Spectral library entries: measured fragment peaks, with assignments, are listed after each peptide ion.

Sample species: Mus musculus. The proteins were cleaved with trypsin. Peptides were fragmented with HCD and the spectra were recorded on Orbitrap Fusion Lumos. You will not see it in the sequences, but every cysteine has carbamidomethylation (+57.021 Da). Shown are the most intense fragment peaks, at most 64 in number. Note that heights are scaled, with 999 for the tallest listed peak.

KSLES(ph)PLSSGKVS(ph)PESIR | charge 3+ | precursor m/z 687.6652
169.098 59
169.134 50
175.119 141 = y1
185.093 45
186.125 56 = GK internal
226.120 51
244.167 43
274.189 47
484.223 60
527.285 108 = b5-H3PO4
531.578 58
538.907 51
601.335 314 = y5
613.801 67 = y11 2+
616.342 66
616.999 47
622.347 215
623.008 54
628.350 47
628.687 63
632.850 55
633.343 56
638.324 105 = b12-H2O 2+
638.823 217 = b12-NH3 2+
647.324 68 = b12 2+
649.004 118
649.334 227
655.008 999 = p-H3PO4 3+
661.010 83
663.832 69
669.875 97 = y13-H3PO4 2+
670.361 180 = y6-H3PO4
679.338 60
681.662 115 = p-H2O 3+
681.843 130 = b13-H3PO4 2+
681.994 214 = p-NH3 3+
683.305 48
718.867 143 = y13 2+
747.878 81
753.374 94 = y14-H3PO4 2+
757.387 92
758.872 85
759.855 89
768.341 72 = y6
769.419 106 = y7-H3PO4
796.863 87
807.392 50
807.855 90
808.363 99
809.396 52
818.741 44
826.411 56
867.408 76 = y7
868.967 74
869.468 101
874.441 65 = y16-H3PO4 2+
909.464 46
917.959 146 = y17-H3PO4 2+
920.359 92
923.431 67 = y16 2+
966.952 54 = y17 2+
991.464 47 = b9-H2O
1066.478 51 = b10
1116.487 58
P(correct): 99%